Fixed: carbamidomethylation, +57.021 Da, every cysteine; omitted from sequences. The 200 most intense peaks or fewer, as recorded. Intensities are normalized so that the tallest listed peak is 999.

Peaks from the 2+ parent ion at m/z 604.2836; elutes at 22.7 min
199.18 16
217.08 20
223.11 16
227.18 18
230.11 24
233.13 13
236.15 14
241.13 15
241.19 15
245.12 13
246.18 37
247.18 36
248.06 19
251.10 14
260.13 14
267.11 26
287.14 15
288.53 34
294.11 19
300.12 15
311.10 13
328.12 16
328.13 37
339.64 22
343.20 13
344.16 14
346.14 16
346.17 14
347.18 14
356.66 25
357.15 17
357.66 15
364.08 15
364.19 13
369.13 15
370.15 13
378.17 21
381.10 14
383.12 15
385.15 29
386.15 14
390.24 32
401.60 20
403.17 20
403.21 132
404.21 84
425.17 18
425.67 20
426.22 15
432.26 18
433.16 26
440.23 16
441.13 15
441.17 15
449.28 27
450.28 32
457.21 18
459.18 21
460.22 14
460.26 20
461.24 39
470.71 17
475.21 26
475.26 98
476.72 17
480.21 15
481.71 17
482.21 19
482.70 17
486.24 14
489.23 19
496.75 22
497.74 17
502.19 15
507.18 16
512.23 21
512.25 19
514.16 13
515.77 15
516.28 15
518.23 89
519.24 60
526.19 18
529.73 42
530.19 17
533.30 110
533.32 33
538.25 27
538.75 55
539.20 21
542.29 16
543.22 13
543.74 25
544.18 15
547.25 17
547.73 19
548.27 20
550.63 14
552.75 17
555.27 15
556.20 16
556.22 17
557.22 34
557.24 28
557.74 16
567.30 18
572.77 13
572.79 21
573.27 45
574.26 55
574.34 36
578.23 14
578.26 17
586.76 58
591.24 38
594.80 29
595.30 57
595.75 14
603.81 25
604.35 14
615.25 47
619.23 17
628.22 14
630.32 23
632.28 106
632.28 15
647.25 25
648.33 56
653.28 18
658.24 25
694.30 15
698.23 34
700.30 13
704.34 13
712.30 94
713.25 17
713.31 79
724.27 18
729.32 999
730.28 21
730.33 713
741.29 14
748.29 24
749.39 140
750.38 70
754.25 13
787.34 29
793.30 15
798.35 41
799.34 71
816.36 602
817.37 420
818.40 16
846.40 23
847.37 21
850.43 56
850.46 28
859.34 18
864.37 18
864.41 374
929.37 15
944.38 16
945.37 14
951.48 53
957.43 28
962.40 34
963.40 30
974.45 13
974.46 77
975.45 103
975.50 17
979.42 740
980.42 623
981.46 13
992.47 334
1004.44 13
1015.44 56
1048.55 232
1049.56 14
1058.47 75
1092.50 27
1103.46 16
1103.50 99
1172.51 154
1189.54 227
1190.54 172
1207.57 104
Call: NTQDTDTWVK (prob. 99%)
Molecular formula: C51H78N14O20
Calculated mass: 1206.5517 Da
Precursor mass error: +0.8 ppm
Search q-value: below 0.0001
From protein: Inner membrane-spanning protein YciB (yciB, Q9A288)
Protein positions: 139-148
What each peak is:
  246.18 y2
  344.16 b3
  432.26 y3
  433.16 int DTDT
  441.17 b4-H2O
  459.18 b4
  516.28 y4-NH3
  533.30 y4
  538.25 y9-H2O(2+)
  538.75 y9-NH3(2+)
  630.32 y5-H2O
  648.33 y5
  658.24 b6-NH3
  749.39 y6
  846.40 y7-H2O
  847.37 y7-NH3
  864.41 y7
  944.38 b8-H2O
  962.40 b8
  963.40 b8 isotope
  974.46 y8-H2O
  975.45 y8-NH3
  992.47 y8
Further peaks fit a co-eluting peptide: LIYSPNDNNR (2+, m/z 603.30): b2 227.18, b3 390.24, y3 403.21, y4 518.23, y5 632.28, y6 729.32, y7 816.36, y8 979.42, y9 1092.50

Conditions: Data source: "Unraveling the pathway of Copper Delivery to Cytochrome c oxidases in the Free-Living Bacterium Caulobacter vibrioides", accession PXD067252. Species of origin: Caulobacter vibrioides NA1000. Sample conditions: strain: NA1000; material: whole cells. The peptides come from proteins digested with trypsin. The instrument in this experiment was timsTOF Pro.